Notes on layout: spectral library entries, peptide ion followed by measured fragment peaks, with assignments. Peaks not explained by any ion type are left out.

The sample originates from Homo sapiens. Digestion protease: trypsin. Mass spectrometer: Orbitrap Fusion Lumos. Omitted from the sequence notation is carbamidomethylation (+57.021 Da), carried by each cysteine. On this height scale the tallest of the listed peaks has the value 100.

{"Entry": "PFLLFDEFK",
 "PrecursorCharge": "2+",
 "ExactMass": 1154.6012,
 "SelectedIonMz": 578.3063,
 "mz_array": [120.080, 129.103, 217.133, 245.128, 358.213, 685.317, 798.406, 911.489, 1058.554],
 "intensity_array": [44, 20, 100, 64, 24, 37, 63, 71, 42],
 "label": ["imm. F", "y1-H2O", "a2", "b2", "b3", "y5", "y6", "y7", "y8"]}
ID confidence: very high, 99%